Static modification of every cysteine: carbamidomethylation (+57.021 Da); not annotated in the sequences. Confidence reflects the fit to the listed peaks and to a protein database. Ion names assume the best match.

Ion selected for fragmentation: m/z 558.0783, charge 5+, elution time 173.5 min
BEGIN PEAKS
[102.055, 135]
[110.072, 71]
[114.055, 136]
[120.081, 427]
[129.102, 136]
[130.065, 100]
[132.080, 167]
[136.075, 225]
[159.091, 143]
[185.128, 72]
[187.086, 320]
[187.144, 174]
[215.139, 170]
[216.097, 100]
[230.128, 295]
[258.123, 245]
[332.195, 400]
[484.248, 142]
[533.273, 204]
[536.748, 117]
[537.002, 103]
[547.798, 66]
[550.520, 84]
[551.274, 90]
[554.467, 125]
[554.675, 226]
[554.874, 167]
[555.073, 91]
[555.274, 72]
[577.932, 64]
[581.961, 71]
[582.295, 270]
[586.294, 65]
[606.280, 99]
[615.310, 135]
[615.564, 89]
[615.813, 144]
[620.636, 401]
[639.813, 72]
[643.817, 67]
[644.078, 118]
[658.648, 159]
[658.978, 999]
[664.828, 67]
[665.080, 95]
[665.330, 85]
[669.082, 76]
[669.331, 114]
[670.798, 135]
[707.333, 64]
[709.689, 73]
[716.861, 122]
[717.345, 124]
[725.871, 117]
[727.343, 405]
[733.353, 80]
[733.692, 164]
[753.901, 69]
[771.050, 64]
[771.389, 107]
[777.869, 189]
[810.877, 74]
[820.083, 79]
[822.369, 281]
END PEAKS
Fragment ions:
586.294,y(9) 2+
643.817,y(10) 2+ +D
717.345,y(11) 2+ +F
709.689,y(16) 3+
733.353,y(17) 3+ +A
771.050,y(18) 3+ +L
820.083,y(19) 3+ +F
114.055,b(1) +(ac)-A
581.961,b(14) 3+
554.467,prec-H2O 5+
554.675,prec-NH3 5+
102.055,imm. E
110.072,imm. H
120.081,imm. F
136.075,imm. Y
159.091,imm. W
554.874,prec-NH3 5+ M+1
555.073,prec-NH3 5+ M+2
555.274,prec-NH3 5+ M+3
733.692,y(17) 3+ M+1
771.389,y(18) 3+ M+1
Peptide: (ac)-ATNFLAHEKIWFDKFKYDDAER [90%]
Modified residues: acetylation on the N-terminus; Elemental formula: C130H184N32O37; Calculated mass: 2785.3500 Da; Matched intensity: 27%; Bond coverage: 9 of 21

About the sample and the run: Source species: Homo sapiens. Conditions of this sample: material: prostate tissue (FFPE radical prostatectomy); extract: whole cell protein extract, SAX fractionated; method: Super-SILAC spike-in reference, Q Exactive. The enzyme used for digestion was trypsin. MS2 fragmentation method: HCD.